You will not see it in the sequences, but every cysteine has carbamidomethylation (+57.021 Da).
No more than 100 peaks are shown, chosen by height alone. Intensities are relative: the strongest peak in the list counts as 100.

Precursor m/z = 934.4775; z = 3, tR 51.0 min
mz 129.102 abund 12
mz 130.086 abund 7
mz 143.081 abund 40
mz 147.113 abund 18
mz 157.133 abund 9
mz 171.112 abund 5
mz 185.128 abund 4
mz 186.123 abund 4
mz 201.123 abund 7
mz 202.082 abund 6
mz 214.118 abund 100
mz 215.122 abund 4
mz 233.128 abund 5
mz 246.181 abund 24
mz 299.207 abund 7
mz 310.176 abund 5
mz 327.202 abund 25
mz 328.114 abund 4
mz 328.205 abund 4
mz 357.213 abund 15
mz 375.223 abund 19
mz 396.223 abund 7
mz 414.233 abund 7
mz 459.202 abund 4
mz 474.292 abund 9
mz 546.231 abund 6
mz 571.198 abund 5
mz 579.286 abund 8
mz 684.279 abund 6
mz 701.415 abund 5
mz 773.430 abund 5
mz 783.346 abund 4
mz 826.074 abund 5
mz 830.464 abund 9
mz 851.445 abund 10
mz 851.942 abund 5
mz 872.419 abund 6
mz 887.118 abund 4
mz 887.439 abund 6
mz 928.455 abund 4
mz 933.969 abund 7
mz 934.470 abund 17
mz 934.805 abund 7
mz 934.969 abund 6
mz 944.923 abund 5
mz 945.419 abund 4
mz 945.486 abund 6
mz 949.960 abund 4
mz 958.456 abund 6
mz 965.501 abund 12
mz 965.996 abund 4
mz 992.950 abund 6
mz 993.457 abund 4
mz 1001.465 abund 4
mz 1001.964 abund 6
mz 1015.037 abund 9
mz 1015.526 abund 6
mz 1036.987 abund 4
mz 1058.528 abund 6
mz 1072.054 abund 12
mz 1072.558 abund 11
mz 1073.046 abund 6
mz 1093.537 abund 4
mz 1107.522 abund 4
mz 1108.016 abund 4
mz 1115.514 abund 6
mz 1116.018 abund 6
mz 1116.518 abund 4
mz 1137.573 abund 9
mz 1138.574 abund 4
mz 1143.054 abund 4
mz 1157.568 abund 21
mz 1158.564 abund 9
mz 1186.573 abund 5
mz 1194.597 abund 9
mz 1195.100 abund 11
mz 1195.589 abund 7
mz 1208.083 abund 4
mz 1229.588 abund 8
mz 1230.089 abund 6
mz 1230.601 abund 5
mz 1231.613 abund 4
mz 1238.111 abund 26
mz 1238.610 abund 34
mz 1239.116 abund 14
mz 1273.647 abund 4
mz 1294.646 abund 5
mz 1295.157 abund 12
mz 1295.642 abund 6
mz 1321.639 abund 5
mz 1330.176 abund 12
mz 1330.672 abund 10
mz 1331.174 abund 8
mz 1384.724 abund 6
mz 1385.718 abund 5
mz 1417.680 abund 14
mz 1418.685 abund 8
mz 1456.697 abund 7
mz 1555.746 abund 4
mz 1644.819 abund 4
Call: [+43.0058]-VALSNMNVIDRKPYPDDENLVEVK - almost certain, 99%
PTMs: carbamylation on the N-terminus; Chemical formula: C121H197N33O41S; Observed mass: 2800.411 Da
Fragment matches:
147.11 → y1
246.18 → y2
375.22 → y3
474.29 → y4
701.42 → y6
830.46 → y7
945.49 → y8
1157.57 → y10
579.29 → y10++
1417.68 → y12
851.45 → y14++
965.50 → y16++
1015.04 → y17++
1072.05 → y18++
1137.57 → y19++
1194.60 → y20++
1238.11 → y21++
1294.65 → y22++
1330.18 → y23++
887.12 → y23+++
143.08 → b1
214.12 → b2
327.20 → b3
414.23 → b4
872.42 → b8
1384.72 → b12
129.10 → y1-H2O
130.09 → y1-NH3
357.21 → y3-H2O
1229.59 → y21-NH3++
396.22 → b4-H2O
186.12 → a2
299.21 → a3
934.47 → precursor+++
157.13 → internal AL-CO
185.13 → internal AL
201.12 → internal LS
202.08 → internal SN
328.11 → internal PDD
459.20 → internal NMNV
571.20 → internal PDDEN
684.28 → internal PDDENL
215.12 → b2 isotope
328.21 → b3 isotope
851.94 → y14++ isotope
934.81 → precursor+++ isotope
966.00 → y16++ isotope
1072.56 → y18++ isotope
1158.56 → y10 isotope
1195.10 → y20++ isotope
1230.09 → y21-NH3++ isotope
1230.60 → y21-NH3++ 2nd isotope
1238.61 → y21++ isotope
1239.12 → y21++ 2nd isotope
1295.16 → y22++ isotope
1330.67 → y23++ isotope
1331.17 → y23++ 2nd isotope
1385.72 → b12 isotope
1418.69 → y12 isotope

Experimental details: The sample originates from Homo sapiens. Sample details: clinical group: histologically normal; time: fetal; material: testis; extract: basic reversed-phase peptide fractionation; method: basic reversed-phase fractionation, LTQ Orbitrap Elite; fraction: 05. Digest: trypsin. The technique used to fragment the peptides was HCD.